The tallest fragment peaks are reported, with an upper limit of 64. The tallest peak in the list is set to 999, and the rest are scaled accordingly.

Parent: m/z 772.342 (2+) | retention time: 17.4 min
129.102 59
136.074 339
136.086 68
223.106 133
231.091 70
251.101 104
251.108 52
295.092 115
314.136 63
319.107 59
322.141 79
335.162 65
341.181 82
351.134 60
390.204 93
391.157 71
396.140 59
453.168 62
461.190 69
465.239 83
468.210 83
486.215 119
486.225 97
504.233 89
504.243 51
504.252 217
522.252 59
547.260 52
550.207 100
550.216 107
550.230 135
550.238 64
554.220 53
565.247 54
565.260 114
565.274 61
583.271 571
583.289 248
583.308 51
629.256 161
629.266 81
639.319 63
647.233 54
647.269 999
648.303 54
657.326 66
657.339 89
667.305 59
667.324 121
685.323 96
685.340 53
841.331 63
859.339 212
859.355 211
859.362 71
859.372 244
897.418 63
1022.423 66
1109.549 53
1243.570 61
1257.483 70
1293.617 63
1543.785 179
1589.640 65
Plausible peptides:
1. YSITGYPDPPGTM(ox)E	secure, 99%
Matched intensity: 51% | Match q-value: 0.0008 | Protein match: C-type lectin domain family 17, member A (CLEC17A, Q6ZS10) | Species: Homo sapiens
Fragment ions: {"647.269": "y6", "583.271": "y6-64", "136.074": "imm. Y", "859.355": "y8", "629.256": "y6-18", "223.106": "a2", "295.092": "y2", "565.260": "internal PDPPGT", "550.216": "y5", "251.101": "b2", "486.225": "y5-64", "685.323": "b6", "465.239": "b4", "322.141": "internal TGY", "657.326": "a6", "1022.423": "y9", "897.418": "b8", "1293.617": "y12", "841.331": "y8-18", "453.168": "y4", "396.140": "y3", "522.252": "b5", "667.305": "b6-18", "504.243": "b5-18"}

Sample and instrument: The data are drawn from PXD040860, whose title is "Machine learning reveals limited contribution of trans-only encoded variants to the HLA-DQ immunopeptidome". Derived from Homo sapiens. The sample: run type: fraction series; strain: IHW09061; material: HLA-homozygous B lymphoblastoid cells; medium: RPMI with 15% fetal bovine serum and sodium pyruvate; extract: HLA-DQ-bound peptides (SPVL3 antibody affinity eluate); fraction: RP-HPLC fraction 21. These peptides were analyzed without prior protease digestion. For these measurements the instrument was TripleTOF 5600.